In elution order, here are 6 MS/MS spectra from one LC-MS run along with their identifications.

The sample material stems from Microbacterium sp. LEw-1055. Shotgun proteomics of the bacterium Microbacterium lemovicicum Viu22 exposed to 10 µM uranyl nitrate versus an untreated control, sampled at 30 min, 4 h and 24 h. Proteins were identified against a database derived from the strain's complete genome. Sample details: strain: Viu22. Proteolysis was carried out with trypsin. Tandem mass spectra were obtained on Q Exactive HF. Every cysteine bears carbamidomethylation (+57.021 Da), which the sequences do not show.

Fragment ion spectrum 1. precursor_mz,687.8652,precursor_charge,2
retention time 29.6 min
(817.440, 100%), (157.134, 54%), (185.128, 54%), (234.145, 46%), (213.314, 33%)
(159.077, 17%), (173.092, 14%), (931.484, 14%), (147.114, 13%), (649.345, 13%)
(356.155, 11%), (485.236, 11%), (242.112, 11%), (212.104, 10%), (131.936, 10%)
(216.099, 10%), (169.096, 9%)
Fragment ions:
y9 817.440
a2 157.134
b2 185.128
y2 234.145
TG internal 159.077
AT internal 173.092
y10 931.484
y1 147.114
y7 649.345
PASGTA internal 485.236
NP internal 212.104
TN internal 216.099
PA internal 169.096
Candidates:
1. IATGTNPASGTAVSK (prob. 0.90)
Precursor error: +0.6 ppm
Bonds covered: 6 of 14
Neutral mass: 1373.716 Da

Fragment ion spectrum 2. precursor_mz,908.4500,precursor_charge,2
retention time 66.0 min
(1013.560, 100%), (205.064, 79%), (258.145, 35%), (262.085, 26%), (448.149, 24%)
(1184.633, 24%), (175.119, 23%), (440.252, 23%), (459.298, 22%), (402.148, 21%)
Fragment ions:
y9 1013.560
b2 205.064
y2-NH3 258.145
b3 262.085
b5 448.149
y11 1184.633
PTLQ internal 440.252
y4 459.298
Candidates:
1. M(+15.99)GGADLAGNPTLQDAIQK (prob. 0.90)
Precursor error: +1.2 ppm
Bonds covered: 6 of 17
Neutral mass: 1814.885 Da

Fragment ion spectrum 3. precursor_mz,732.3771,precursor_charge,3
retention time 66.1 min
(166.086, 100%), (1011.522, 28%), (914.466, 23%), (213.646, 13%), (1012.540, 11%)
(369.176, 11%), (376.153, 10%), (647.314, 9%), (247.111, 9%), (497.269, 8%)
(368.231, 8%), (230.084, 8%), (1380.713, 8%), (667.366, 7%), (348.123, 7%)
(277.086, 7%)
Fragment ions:
y9 1011.522
y8 914.466
PAAE internal 369.176
b3 376.153
y5 647.314
b2 247.111
KPAA internal 368.231
M(+15.99)EA internal 348.123
Candidates:
1. VM(+15.99)EAAGIKPAAEPPGIWDQAK (prob. 0.90)
Precursor error: +0.1 ppm
Bonds covered: 5 of 20
Neutral mass: 2194.109 Da

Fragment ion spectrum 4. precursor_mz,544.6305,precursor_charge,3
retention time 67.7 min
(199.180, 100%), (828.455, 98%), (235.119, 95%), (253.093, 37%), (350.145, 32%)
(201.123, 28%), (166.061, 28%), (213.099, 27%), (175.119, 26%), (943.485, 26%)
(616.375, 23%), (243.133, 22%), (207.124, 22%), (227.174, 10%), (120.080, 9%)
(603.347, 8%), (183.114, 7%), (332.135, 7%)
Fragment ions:
a2 199.180
y7 828.455
PH internal 235.119
HD internal 253.093
PHD internal 350.145
y1 175.119
y8 943.485
y5 616.375
IE internal 243.133
PH-CO internal 207.124
b2 227.174
Candidates:
1. LIEVPHDPDTNIIR (prob. 0.90)
Precursor error: +1.1 ppm
Bonds covered: 5 of 13
Neutral mass: 1630.870 Da

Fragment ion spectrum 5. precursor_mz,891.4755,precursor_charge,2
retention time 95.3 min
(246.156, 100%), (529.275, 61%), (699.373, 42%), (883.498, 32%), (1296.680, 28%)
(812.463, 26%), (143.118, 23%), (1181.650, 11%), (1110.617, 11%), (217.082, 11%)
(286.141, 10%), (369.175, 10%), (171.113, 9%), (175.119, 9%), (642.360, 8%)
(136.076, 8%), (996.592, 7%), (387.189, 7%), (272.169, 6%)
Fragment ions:
y2 246.156
y5 529.275
y7 699.373
y9 883.498
y13 1296.680
y8 812.463
a2 143.118
y12 1181.650
y11 1110.617
DT internal 217.082
b3 286.141
b4-H2O 369.175
b2 171.113
y1 175.119
y6 642.360
y10 996.592
b4 387.189
Candidates:
1. GLDTVDANLALGLPADAR (prob. 0.99)
Precursor error: +2.5 ppm
Bonds covered: 14 of 17
Neutral mass: 1780.936 Da

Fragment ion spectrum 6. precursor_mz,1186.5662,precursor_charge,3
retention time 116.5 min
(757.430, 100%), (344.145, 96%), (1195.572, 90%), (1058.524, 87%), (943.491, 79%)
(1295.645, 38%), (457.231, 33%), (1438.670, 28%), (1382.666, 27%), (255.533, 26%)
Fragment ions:
y8 757.430
b3 344.145
y12 1195.572
y11 1058.524
y10 943.491
b11 1295.645
b4 457.231
y14 1438.670
b12 1382.666
Candidates:
1. (+42.01)-SDVLIDRPELDSLGQYEFGWHDADAAGALAQR (prob. 0.90)
Precursor error: -2.6 ppm
Bonds covered: 9 of 31
Neutral mass: 3556.677 Da